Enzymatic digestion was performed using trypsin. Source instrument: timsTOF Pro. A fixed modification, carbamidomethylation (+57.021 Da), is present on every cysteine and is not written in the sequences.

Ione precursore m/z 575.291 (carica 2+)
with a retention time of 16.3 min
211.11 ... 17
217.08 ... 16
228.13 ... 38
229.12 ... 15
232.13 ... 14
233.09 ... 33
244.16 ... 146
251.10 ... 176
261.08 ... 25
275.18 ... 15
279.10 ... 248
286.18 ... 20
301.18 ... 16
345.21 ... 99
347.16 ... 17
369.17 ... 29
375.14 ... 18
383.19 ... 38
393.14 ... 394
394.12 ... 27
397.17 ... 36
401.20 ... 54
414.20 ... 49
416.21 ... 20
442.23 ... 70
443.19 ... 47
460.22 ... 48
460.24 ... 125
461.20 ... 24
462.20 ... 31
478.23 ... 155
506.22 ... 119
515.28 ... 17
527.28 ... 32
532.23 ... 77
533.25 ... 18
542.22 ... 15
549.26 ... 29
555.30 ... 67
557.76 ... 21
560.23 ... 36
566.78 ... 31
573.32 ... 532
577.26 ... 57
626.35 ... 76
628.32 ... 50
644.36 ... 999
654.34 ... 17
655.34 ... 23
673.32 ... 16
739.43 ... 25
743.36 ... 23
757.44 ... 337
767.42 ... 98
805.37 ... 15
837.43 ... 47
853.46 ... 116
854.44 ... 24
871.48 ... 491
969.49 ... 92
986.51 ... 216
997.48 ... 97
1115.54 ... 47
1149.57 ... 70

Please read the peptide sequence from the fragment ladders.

Precursor (2+) at m/z 575.291: neutral mass 1148.567 Da.

Beginning at water plus a proton (19.018), read the y ions from the C-terminus:
y2 244.16: +225.14 = possibly K + P
y3 345.21: +101.05 = T
y4 460.24: +115.03 = D
y5 573.32: +113.08 = L/I
y6 644.36: +71.04 = A
y7 757.44: +113.08 = L/I
y8 871.48: +114.04 = N
y9 986.51: +115.03 = D
MH+ - last y ion: 163.06 = Y

b ladder as read from the N-terminus, with a proton (1.007) as the base:
b2 279.10: +278.09 = possibly D + Y, or F + M, or M + M(+15.99)
b3 393.14: +114.04 = N
b4 506.22: +113.08 = L/I
b5 577.26: +71.04 = A
b7 805.37: +228.11 = possibly D + L/I, or E + V, or M + P
MH+ minus water minus the last b ion: 326.19 = residues left unassigned

Partial sequence: YDNLALDT[225.14 Da]. L = Leu or Ile.

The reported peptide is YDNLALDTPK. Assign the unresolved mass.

225.14 Da is PK, whose residues add up to 225.148.
The peptide's calculated mass is 1148.571 Da.

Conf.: 0.99
Matched peaks: {"644.36": "y6+", "573.32": "y5+", "871.48": "y8+", "393.14": "b3+", "757.44": "y7+", "279.10": "b2+", "986.51": "y9+", "251.10": "a2+", "478.23": "a4+", "244.16": "y2+", "460.24": "y4+", "506.22": "b4+", "345.21": "y3+", "969.49": "y9-NH3+", "626.35": "y6-H2O+", "1149.57": "precursor+", "442.23": "y4-H2O+", "577.26": "b5+", "401.20": "internal ALDT", "414.20": "internal DNLA", "228.13": "internal NL", "560.23": "b5-NH3+", "566.78": "precursor-NH3++", "549.26": "a5+", "261.08": "b2-H2O+", "739.43": "y7-H2O+", "217.08": "internal DT", "805.37": "b7+", "229.12": "internal LD"}